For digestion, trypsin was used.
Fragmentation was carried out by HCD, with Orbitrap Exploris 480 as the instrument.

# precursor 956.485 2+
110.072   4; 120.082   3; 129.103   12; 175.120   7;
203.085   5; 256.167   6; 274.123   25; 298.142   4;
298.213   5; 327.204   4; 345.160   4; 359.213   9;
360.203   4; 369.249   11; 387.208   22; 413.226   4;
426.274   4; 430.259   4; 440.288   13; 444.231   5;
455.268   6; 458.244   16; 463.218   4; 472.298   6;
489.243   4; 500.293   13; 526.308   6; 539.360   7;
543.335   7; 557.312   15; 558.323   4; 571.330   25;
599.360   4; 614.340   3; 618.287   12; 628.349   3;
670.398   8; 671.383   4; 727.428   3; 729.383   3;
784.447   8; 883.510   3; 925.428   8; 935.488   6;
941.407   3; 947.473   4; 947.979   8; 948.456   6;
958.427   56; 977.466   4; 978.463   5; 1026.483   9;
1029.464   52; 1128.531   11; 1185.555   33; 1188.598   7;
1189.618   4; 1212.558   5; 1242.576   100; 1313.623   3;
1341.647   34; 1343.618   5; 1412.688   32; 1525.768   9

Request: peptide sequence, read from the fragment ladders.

Precursor at m/z 956.485 and 2+, hence neutral mass 1910.955 Da.

y series from the C-terminal end, starting value H2O + H+ (19.018):
y1 175.120: +156.102 = R
y3 360.203: +185.083 = a mass that would fit A + N, or G + Q
y4 489.243: +129.040 = E
y5 618.287: +129.044 = E
y? 958.427: +340.140 = residues not identified by this step
y? 1029.464: +71.037 = A
y? 1128.531: +99.067 = V
y? 1185.555: +57.024 = G
y? 1242.576: +57.021 = G
y? 1341.647: +99.071 = V
y? 1412.688: +71.041 = A
y? 1525.768: +113.080 = L/I
Subtract the last y ion from the whole peptide (MH+): 386.19 = residues not identified by this step

Stepping through the b ions from the N-terminus, beginning from a proton (1.007):
b2 203.085: +202.078 = a mass that would fit A + M, or C + V, or D + S, or T + T
b3 274.123: +71.038 = A
b4 387.208: +113.085 = L/I
b5 500.293: +113.085 = L/I
b6 571.330: +71.037 = A
b7 670.398: +99.068 = V
b? 784.447: +114.049 = perhaps N, or G + G
b? 883.510: +99.063 = V

Putting the steps together: [202.078]ALLAVGGVA[340.140]EE[185.083]R. This is not a full sequence. L = Leu or Ile.

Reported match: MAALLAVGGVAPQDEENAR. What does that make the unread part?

- MA: calculated 202.078, observed 202.078
- PQD: calculated 340.138, observed 340.140
- NA: calculated 185.080, observed 185.083
Calculated mass 1910.952 Da; observed 1910.955 Da.

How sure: confident
Peaks accounted for: {"175.12": "y1 +R", "360.20": "y3 +NA", "489.24": "y4 +E", "618.29": "y5 +E", "958.43": "y8 +PQD", "1029.46": "y9 +A", "1128.53": "y10 +V", "1185.56": "y11 +G", "1242.58": "y12 +G", "1341.65": "y13 +V", "1412.69": "y14 +A", "1525.77": "y15 +L", "203.09": "b2 +MA", "274.12": "b3 +A", "387.21": "b4 +L", "500.29": "b5 +L", "571.33": "b6 +A", "670.40": "b7 +V", "784.45": "b9 +GG", "883.51": "b10 +V", "941.41": "y8-NH3", "359.21": "a4", "472.30": "a5", "543.34": "a6", "947.98": "precursor-NH3^2+", "256.17": "internal AAL", "298.21": "internal ALL", "369.25": "internal AALL"}